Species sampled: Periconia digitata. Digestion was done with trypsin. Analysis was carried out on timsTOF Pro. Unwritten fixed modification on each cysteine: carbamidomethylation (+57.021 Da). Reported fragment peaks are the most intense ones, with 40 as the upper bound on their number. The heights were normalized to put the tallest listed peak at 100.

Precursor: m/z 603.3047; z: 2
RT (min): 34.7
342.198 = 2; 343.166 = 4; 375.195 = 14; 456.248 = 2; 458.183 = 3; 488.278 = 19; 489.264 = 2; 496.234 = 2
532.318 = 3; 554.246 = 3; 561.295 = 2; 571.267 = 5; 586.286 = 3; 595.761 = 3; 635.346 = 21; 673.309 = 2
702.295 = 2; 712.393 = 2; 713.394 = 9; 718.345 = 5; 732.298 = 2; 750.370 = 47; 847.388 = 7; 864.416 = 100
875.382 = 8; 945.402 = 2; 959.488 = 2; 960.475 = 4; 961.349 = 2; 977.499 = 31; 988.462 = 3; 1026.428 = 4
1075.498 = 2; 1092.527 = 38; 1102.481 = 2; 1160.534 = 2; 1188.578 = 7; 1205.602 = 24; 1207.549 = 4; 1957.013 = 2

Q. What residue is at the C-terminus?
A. That is arginine (R).

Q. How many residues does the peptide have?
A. Number of residues: 10.

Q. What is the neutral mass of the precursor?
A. With 1.00728 as the proton mass, (m/z − 1.00728) × 2 = 1204.595 Da.

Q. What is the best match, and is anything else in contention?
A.
1. LDINDFIAER (confident, 99%)

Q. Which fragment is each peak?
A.
b3 342.20
y3 375.20
b4 456.25
internal DIND 458.18
y4 488.28
b5-NH3 554.25
b5 571.27
y5 635.35
b6 718.35
y6 750.37
y7-NH3 847.39
y7 864.42
y8-H2O 959.49
y8-NH3 960.48
y8 977.50
y9-NH3 1075.50
y9 1092.53
precursor 1205.60